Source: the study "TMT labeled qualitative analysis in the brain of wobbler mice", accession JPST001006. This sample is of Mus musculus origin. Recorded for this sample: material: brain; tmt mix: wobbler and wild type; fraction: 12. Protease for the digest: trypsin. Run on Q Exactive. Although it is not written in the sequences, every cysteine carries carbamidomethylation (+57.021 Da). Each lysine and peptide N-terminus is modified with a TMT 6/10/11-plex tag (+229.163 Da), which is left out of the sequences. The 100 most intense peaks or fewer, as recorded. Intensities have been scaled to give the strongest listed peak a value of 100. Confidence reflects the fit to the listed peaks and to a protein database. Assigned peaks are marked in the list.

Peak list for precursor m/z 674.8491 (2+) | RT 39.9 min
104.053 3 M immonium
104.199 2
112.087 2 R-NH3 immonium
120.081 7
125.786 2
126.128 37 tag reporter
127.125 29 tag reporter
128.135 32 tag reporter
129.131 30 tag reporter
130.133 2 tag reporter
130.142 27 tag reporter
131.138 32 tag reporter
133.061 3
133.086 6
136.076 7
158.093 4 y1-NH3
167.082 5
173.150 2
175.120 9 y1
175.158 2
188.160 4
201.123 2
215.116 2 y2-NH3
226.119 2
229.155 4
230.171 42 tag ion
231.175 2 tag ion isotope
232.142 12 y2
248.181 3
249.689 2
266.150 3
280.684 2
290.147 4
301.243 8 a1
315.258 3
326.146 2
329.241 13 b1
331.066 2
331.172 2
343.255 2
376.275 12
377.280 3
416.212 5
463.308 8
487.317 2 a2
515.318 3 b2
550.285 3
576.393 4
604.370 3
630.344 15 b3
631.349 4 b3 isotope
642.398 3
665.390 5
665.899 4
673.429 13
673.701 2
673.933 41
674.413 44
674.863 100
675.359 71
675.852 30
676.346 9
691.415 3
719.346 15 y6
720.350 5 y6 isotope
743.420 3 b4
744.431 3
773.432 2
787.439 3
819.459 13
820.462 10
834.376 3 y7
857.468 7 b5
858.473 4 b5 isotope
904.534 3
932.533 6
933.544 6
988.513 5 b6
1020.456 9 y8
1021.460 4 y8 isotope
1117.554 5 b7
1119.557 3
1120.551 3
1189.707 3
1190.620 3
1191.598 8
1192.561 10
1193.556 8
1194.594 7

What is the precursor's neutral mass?
Computed: 1347.684 Da. Method: (m/z − 1.00728) × 2.

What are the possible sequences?
VWDLNMEGR
Match confidence: 0.99

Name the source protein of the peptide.
Serine/threonine-protein phosphatase 2A 55 kDa regulatory subunit B delta isoform (Ppp2r2d, Q925E7), residues 316 to 324.